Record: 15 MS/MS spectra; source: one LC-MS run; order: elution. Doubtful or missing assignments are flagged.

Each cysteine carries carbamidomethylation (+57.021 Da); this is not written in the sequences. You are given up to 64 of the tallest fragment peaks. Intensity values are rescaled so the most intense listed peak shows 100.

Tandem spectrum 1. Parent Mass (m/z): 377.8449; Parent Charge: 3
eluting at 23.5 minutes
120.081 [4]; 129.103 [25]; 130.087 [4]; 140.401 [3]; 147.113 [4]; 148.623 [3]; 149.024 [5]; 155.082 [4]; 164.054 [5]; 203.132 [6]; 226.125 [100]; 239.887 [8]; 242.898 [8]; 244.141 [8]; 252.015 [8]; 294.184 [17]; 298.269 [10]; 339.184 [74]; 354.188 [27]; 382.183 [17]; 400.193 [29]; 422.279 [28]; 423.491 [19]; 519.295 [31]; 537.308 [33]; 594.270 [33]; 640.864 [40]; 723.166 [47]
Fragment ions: 537.308 = y4, 519.295 = y4-H2O, 400.193 = b4-H3PO4, 422.279 = y3, 129.103 = y1-H2O, 294.184 = y2, 244.141 = b2, 203.132 = y3-NH3²⁺, 147.113 = y1, 130.087 = y1-NH3, 120.081 = F immonium
Ranked matches:
1) RSSS[Phospho]PDKFK, about even, 55%
2) RSS[Phospho]SPDKFK, about even, 40%
Localization is not certain.

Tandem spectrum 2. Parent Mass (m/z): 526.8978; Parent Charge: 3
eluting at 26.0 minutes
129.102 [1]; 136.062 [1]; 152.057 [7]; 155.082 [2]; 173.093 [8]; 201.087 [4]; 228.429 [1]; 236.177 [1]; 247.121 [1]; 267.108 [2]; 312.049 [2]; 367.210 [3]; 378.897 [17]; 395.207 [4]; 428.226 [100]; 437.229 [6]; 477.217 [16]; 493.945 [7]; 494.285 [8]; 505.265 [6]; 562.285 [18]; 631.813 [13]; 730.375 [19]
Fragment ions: 730.375 = y8, 562.285 = y6, 173.093 = a2, 505.265 = y5, 201.087 = b2, 395.207 = internal GSLH, 129.102 = y1-H2O
Ranked matches:
1) AEGSLHSS[Phospho]PAGPSSSK, about even, 55%
2) AEGS[Phospho]LHSSPAGPSSSK, less likely, 15%
3) AEGSLHS[Phospho]SPAGPSSSK, less likely, 15%
Localization is not certain.

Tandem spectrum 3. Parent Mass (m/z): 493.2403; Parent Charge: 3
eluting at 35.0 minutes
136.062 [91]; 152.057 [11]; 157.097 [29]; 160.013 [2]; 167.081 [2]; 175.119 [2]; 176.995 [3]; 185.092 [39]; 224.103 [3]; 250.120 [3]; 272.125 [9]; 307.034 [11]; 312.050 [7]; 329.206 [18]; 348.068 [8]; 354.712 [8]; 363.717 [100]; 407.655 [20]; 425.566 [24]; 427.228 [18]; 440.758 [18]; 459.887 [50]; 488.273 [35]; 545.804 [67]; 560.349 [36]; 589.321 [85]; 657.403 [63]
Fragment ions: 363.717 = y7-H3PO4²⁺, 657.403 = y6, 185.092 = b2, 560.349 = y5, 157.097 = a2, 329.206 = y6²⁺, 272.125 = b3, 167.081 = b2-H2O
Ranked matches:
1) SPSPSPTS[Phospho]PGSLRK, more likely than not, 65%
2) SPSPS[Phospho]PTSPGSLRK, less likely, 20%
Localization is not certain.

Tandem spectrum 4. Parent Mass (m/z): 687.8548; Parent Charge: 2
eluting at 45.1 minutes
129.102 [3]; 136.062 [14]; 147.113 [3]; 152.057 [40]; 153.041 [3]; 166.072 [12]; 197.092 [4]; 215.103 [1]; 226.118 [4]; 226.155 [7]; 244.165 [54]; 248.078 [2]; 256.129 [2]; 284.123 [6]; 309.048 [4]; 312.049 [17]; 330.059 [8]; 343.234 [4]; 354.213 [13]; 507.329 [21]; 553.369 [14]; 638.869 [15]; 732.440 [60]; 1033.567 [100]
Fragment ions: 1033.567 = b10-H3PO4, 244.165 = y2, 638.869 = prec-H3PO4²⁺, 553.369 = y5, 354.213 = internal PQK, 226.155 = y2-H2O, 284.123 = b3-H2O, 343.234 = y3, 197.092 = b2-H2O, 226.118 = internal PQ, 129.102 = y1-H2O, 147.113 = y1, 215.103 = b2
Ranked matches:
1) [Acetyl]-ATSPQKS[Phospho]PLVPK, more likely than not, 80%
2) [Acetyl]-ATS[Phospho]PQKSPLVPK, less likely, 10%
Localization is not certain.

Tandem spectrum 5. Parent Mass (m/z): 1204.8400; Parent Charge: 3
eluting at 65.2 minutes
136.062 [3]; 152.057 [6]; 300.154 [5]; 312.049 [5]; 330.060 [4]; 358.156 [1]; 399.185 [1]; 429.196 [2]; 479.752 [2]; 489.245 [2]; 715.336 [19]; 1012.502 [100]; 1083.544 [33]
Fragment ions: 1012.502 = y10, 1083.544 = y11, 715.336 = y7, 300.154 = b3, 489.245 = y5, 429.196 = internal ADLE
Ranked matches:
1) LADLEEESES[Phospho]WDNSEAEEEEKAPVTPEGAEGR, less likely, 20%
2) LADLEEES[Phospho]ESWDNSEAEEEEKAPVTPEGAEGR, less likely, 20%
3) LADLEEESESWDNS[Phospho]EAEEEEKAPVTPEGAEGR, less likely, 20%
Localization is not certain.

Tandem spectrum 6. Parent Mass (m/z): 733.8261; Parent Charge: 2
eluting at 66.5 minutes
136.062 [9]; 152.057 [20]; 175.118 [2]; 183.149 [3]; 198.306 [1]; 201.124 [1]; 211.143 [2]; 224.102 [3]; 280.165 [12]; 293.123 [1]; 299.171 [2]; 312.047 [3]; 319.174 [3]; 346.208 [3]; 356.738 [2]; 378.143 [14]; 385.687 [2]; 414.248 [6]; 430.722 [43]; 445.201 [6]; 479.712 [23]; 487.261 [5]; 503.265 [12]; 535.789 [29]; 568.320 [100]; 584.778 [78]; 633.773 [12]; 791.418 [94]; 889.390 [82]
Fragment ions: 568.320 = y6, 791.418 = y9-H3PO4, 889.390 = y9, 584.778 = y12-H3PO4²⁺, 479.712 = y10-H3PO4²⁺, 378.143 = internal PLS[Phospho], 633.773 = y12²⁺, 280.165 = b3-H2O, 445.201 = y9²⁺, 414.248 = y4, 183.149 = internal PL-CO, 319.174 = y7-H3PO4²⁺, 211.143 = internal PL, 175.118 = y1, 201.124 = b2
Ranked matches:
1) LSPLS[Phospho]PGS[Phospho]PGPAAR, almost certain, 99%
Formula: C57H97N17O24P2

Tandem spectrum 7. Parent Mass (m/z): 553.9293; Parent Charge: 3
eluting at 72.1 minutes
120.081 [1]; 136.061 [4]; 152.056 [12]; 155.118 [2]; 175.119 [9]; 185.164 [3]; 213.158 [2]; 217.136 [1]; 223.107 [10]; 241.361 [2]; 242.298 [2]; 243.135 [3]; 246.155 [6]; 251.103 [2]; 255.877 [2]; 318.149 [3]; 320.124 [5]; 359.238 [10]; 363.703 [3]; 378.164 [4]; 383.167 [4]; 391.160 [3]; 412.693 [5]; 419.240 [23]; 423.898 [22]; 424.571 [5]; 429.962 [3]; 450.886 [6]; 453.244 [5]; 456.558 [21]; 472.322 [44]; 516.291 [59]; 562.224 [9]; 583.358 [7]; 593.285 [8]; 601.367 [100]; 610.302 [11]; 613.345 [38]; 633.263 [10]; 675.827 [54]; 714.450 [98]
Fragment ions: 601.367 = y5, 714.450 = y6, 472.322 = y4, 223.107 = a2, 359.238 = y3, 633.263 = b7-H3PO4, 175.119 = y1, 562.224 = b6-H3PO4, 583.358 = y5-H2O, 246.155 = y2, 320.124 = b3-H3PO4, 391.160 = b4-H3PO4, 243.135 = internal LE, 251.103 = b2
Ranked matches:
1) SYS[Phospho]AGNASQLELLAR, more likely than not, 80%
2) SYSAGNAS[Phospho]QLELLAR, less likely, 10%
3) S[Phospho]YSAGNASQLELLAR, less likely, 5%
Localization is not certain.

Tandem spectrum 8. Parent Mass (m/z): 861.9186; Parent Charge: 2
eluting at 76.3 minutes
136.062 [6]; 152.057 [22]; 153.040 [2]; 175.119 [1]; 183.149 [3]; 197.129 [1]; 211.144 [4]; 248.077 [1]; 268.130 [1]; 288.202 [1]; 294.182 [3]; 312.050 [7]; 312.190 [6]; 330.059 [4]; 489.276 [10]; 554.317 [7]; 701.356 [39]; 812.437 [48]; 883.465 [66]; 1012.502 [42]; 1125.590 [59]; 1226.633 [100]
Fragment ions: 1226.633 = y11-H3PO4, 883.465 = y8-H3PO4, 1125.590 = y10-H3PO4, 1012.502 = y9-H3PO4, 701.356 = y6, 489.276 = y4, 554.317 = internal PLTLE, 312.190 = internal TPL, 211.144 = internal PL, 183.149 = internal PL-CO, 294.182 = internal TPL-H2O, 268.130 = b3-H2O, 288.202 = y2, 175.119 = y1
Ranked matches:
1) STPLTLEIS[Phospho]PDNSLR, almost certain, 99%
Formula: C70H120N19O29P

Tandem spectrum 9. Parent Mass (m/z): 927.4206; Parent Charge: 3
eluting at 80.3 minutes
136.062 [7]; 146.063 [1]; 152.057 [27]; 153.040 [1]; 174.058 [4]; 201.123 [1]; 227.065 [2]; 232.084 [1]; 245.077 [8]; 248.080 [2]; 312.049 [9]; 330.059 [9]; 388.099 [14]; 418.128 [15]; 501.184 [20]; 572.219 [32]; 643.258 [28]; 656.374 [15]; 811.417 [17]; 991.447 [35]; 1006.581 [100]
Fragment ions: 1006.581 = y9, 811.417 = y16-H3PO4²⁺, 418.128 = b3, 656.374 = y6, 245.077 = internal ED, 174.058 = b1, 227.065 = internal ED-H2O, 201.123 = internal SL, 146.063 = a1
Ranked matches:
1) [Acetyl]-MEDIDQSSLVSSSADS[Phospho]PPRPPPAFK, less likely, 30%
2) [Acetyl]-MEDIDQSSLVS[Phospho]SSADSPPRPPPAFK, less likely, 10%
3) [Acetyl]-MEDIDQSSLVSSS[Phospho]ADSPPRPPPAFK, less likely, 5%
4) [Acetyl]-MEDIDQSSLVSS[Phospho]SADSPPRPPPAFK, less likely, 5%
Localization is not certain.

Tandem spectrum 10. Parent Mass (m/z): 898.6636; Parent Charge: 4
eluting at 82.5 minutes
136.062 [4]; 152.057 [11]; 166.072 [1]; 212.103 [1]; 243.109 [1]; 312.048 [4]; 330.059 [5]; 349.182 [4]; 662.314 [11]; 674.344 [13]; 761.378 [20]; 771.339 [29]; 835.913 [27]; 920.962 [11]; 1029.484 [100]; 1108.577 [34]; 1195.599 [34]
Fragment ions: 1029.484 = y19²⁺, 1108.577 = y10, 1195.599 = y11, 771.339 = b8-H3PO4, 835.913 = y15²⁺, 761.378 = y7, 674.344 = y6, 662.314 = b13-H3PO4²⁺, 920.962 = y17²⁺, 349.182 = y3, 212.103 = internal PN, 243.109 = internal NQ
Ranked matches:
1) SSHYGGS[Phospho]LPNVNQIGCGLAEFQSPLHSPLDSSR, less likely, 35%
2) SS[Phospho]HYGGSLPNVNQIGCGLAEFQSPLHSPLDSSR, less likely, 30%
3) S[Phospho]SHYGGSLPNVNQIGCGLAEFQSPLHSPLDSSR, less likely, 25%
Localization is not certain.

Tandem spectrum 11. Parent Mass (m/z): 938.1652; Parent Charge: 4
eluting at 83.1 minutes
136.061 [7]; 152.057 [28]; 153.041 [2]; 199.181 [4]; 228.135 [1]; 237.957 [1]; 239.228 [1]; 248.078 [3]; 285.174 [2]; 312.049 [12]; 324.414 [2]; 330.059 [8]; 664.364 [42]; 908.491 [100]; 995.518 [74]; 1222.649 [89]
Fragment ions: 908.491 = y8, 1222.649 = y11, 995.518 = y9, 664.364 = y6, 199.181 = a2, 228.135 = internal IN
Ranked matches:
1) ILS[Phospho]DDEDEDEEDAFKGSHTNSINISPFPFSSVK, less likely, 25%
2) ILSDDEDEDEEDAFKGS[Phospho]HTNSINISPFPFSSVK, less likely, 20%
3) ILSDDEDEDEEDAFKGSHT[Phospho]NSINISPFPFSSVK, less likely, 10%
4) ILSDDEDEDEEDAFKGSHTNS[Phospho]INISPFPFSSVK, less likely, 5%
Localization is not certain.

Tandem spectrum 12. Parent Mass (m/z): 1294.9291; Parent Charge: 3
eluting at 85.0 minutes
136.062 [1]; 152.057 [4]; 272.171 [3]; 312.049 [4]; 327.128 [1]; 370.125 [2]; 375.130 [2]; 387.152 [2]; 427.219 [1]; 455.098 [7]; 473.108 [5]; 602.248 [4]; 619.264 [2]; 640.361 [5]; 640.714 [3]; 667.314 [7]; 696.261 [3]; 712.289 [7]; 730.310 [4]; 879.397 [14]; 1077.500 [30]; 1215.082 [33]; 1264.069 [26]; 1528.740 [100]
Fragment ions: 1528.740 = y29²⁺, 1215.082 = y24-H3PO4²⁺, 1077.500 = y9, 1264.069 = y24²⁺, 879.397 = y7, 712.289 = b6-H2O, 667.314 = y5, 730.310 = b6, 602.248 = b5, 272.171 = y2, 387.152 = b3, 370.125 = b3-NH3, 427.219 = internal PLTD
Ranked matches:
1) QEESQQPLTDLSPAGVTVLGAFGDS[Phospho]PTPTPDHEEPR, about even, 50%
2) QEESQQPLTDLSPAGVTVLGAFGDSPT[Phospho]PTPDHEEPR, less likely, 30%
Localization is not certain.

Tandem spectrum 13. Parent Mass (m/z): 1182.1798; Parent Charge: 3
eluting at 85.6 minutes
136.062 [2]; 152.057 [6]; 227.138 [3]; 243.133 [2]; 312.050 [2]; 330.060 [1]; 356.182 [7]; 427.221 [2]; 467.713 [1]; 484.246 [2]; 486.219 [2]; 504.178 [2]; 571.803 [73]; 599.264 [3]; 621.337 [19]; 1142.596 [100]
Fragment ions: 1142.596 = y10, 571.803 = y10²⁺, 621.337 = y11²⁺, 356.182 = b3, 599.264 = b6, 227.138 = b2, 427.221 = b4, 484.246 = b5, 243.133 = internal LE
Ranked matches:
1) [Acetyl]-ALEAGDMEEGQLSDSDS[Phospho]DMTVVPSDRPLQMAK, less likely, 20%
2) [Acetyl]-ALEAGDMEEGQLSDS[Phospho]DSDMTVVPSDRPLQMAK, less likely, 15%
3) [Acetyl]-ALEAGDMEEGQLS[Phospho]DSDSDMTVVPSDRPLQMAK, less likely, 15%
4) [Acetyl]-ALEAGDMEEGQLSDSDSDMT[Phospho]VVPSDRPLQMAK, less likely, 5%
Localization is not certain.

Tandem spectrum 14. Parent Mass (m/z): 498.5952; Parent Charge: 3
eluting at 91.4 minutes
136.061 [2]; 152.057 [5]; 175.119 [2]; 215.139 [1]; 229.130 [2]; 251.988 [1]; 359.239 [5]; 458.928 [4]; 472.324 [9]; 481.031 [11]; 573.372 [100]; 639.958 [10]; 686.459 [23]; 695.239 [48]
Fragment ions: 573.372 = y5, 695.239 = b6, 686.459 = y6, 472.324 = y4, 359.239 = y3, 175.119 = y1, 229.130 = y2-NH3, 215.139 = internal LT
Ranked matches:
1) T[Phospho]PSSQNLLTLLAR, about even, 45%
2) TPS[Phospho]SQNLLTLLAR, less likely, 30%
3) TPSS[Phospho]QNLLTLLAR, less likely, 25%
Localization is not certain.

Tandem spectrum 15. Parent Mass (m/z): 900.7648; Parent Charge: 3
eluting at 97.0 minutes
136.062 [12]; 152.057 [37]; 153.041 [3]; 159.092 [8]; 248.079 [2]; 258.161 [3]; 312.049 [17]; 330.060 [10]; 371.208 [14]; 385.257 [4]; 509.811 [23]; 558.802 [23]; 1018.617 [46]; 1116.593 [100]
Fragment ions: 1116.593 = y9, 1018.617 = y9-H3PO4, 509.811 = y9-H3PO4²⁺, 558.802 = y9²⁺, 371.208 = b3, 159.092 = W immonium, 385.257 = y3
Ranked matches:
1) LAWVGDVFTTT[Phospho]PTDPRPLTS[Phospho]PLR, less likely, 30%
2) LAWVGDVFTT[Phospho]TPTDPRPLTS[Phospho]PLR, less likely, 10%
3) LAWVGDVFT[Phospho]TTPTDPRPLTS[Phospho]PLR, less likely, 10%
4) LAWVGDVFTTTPT[Phospho]DPRPLTS[Phospho]PLR, less likely, 5%
Localization is not certain.

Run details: Organism of origin: Mus musculus. Recorded for this sample: extract: TiO2 phosphopeptide enrichment. Protease used: trypsin. Spectrometer: Q Exactive Plus.